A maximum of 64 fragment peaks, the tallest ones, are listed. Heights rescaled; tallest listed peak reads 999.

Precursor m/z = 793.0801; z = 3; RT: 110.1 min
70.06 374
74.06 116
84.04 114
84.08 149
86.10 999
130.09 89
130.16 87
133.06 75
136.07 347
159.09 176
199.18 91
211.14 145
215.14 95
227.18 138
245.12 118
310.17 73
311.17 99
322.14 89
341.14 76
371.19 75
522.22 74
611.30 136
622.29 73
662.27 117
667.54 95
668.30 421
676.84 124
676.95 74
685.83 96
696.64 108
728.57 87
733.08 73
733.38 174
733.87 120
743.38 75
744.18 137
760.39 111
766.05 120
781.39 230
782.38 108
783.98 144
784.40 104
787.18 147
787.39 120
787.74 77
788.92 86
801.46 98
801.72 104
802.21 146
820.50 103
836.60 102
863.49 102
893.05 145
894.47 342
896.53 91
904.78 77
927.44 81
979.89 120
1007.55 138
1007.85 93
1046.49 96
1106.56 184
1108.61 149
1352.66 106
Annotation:
- y1++ +K, 74.06
- y2 +Y, 310.17
- y5 +GDW, 668.30
- y6 +I, 781.39
- y7 +L, 894.47
- y8 +I, 1007.55
- y9 +T, 1108.61
- b2 +IP, 211.14
- b11, 1106.56
- y1-NH3, 130.09
- b13-H2O, 1352.66
- precursor-NH3+++, 787.39
- int IL-CO, 199.18
- int TI, 215.14
- int IL, 227.18
- int DPAG, 341.14
- imm. P, 70.06
- imm. L/I, 86.10
- imm. W, 159.09
Best candidate: IPVPFPDPAGDYTILIGDWYK, 0.90
Theoretical neutral mass: 2376.2042 Da
Backbone bonds with an ion: 9 of 20
Residues the ladder does not order: I1-P2, V3-D11, G17-W19

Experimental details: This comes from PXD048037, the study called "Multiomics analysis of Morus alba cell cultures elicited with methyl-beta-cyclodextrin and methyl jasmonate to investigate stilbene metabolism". Organism(s): Morus alba. Recorded for this sample: material: suspension culture cells; extract: total protein, phenol extraction, tryptic digest; treatment: control (unelicited); time: 24 h. The proteins were cleaved with trypsin. Fragment spectra were generated by CID and measured on 6550 iFunnel Q-TOF LC/MS.